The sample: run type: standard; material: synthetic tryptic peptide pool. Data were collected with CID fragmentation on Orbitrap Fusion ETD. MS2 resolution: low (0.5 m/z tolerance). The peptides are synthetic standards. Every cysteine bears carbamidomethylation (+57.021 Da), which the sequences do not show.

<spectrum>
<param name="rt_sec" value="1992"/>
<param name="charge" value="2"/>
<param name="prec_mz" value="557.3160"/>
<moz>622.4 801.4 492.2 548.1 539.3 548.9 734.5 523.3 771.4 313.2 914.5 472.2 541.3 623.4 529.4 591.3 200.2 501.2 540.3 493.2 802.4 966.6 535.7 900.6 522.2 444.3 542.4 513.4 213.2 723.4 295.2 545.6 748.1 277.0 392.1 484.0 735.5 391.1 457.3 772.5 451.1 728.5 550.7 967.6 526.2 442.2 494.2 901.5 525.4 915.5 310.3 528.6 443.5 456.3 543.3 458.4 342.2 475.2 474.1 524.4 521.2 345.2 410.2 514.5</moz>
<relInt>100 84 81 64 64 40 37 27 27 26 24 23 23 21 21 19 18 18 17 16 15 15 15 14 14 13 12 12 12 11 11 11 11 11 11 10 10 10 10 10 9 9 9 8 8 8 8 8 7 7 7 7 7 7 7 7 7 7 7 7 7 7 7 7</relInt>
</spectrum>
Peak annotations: {"200.2": "b2", "277.0": "y2", "295.2": "b3-H2O", "313.2": "b3", "391.1": "y3", "410.2": "b4", "474.1": "y4-H2O", "475.2": "y4-NH3", "484.0": "b9++", "492.2": "y4", "493.2": "y4 isotope", "523.3": "b5", "524.4": "b5 isotope", "548.1": "p-H2O++", "591.3": "y5", "622.4": "b6", "623.4": "b6 isotope", "723.4": "b7", "801.4": "y7", "802.4": "y7 isotope", "914.5": "y8", "915.5": "y8 isotope", "966.6": "b9", "967.6": "b9 isotope"}
Ranking:
  AKIPLVTNEE [0.99]
Elemental formula: C49H84N12O17
Monoisotopic mass: 1112.6077 Da
Backbone bonds with an ion: 8 of 9
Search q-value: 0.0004
Neutral mass: 1112.617 Da